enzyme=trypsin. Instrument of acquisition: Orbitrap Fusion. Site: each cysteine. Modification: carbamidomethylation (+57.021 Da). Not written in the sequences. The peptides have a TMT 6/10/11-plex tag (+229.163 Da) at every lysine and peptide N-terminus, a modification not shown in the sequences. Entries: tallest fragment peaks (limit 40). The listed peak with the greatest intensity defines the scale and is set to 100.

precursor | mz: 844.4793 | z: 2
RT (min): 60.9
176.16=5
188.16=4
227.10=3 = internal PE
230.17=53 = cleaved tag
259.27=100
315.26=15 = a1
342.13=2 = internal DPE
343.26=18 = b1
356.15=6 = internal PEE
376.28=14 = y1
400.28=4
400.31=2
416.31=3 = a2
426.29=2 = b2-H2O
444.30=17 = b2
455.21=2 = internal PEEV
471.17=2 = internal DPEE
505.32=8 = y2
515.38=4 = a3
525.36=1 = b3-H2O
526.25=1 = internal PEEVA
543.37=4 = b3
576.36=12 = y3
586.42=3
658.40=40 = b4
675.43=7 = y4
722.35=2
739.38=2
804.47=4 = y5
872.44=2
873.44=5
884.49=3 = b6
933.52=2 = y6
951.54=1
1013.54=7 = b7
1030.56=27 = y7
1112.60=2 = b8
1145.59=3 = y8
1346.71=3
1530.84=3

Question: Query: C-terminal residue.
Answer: Lysine (K)

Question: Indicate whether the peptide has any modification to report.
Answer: No, none to report.

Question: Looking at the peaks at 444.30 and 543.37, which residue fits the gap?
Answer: The match is valine (V): gap 99.07, residue mass 99.07.

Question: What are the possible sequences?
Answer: ITVDPEEVAEK [99%]

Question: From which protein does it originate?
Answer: Bifunctional malic/malolactic enzyme (ytsJ, O34962), residues 391 to 401.

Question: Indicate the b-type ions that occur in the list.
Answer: b1, b2, b3, b4, b6, b7 and b8.

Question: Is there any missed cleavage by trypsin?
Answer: It has none.

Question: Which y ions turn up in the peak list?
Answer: y1, y2, y3, y4, y5, y6, y7 and y8.